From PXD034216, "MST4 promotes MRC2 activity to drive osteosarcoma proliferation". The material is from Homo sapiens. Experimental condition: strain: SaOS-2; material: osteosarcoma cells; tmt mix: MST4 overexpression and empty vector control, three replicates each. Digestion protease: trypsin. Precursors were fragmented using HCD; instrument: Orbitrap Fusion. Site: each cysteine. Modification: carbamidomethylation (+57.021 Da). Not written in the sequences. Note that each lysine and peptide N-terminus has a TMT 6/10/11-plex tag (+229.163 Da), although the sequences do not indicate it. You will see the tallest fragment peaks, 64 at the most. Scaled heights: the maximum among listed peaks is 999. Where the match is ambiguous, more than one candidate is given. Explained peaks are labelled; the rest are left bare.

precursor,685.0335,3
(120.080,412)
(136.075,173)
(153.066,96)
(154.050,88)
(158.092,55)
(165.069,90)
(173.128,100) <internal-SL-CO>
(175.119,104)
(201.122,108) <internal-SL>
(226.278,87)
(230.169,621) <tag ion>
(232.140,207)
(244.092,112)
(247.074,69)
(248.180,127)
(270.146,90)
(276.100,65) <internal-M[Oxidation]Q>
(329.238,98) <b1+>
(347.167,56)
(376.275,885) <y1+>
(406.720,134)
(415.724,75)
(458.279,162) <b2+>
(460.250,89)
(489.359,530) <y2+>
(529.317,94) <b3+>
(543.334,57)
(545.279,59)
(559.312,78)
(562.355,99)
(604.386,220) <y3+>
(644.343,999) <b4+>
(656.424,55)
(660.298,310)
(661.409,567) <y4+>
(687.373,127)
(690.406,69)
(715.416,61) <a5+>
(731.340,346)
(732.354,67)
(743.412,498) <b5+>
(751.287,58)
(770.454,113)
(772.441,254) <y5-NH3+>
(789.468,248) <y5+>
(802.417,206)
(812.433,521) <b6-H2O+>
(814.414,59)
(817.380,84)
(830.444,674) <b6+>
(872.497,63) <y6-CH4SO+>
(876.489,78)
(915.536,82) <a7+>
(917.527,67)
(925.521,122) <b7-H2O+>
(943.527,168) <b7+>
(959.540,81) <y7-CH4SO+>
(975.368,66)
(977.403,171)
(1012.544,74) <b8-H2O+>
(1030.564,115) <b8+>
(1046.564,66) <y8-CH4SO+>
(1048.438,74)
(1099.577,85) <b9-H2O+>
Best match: VEADVSLSSM[Oxidation]QGDLK
Est. probability: 99%
Not ruled out: n/a
Formula: C81[13C]8H151N19[15N]2O31S | Calculated mass: 2052.0815 Da | Error: -1.4 ppm | Intensity explained: 64% | Backbone bonds with an ion: 13 of 14 | Observed mass: 2052.079 Da | Order not fixed by the main ion series: S9-M10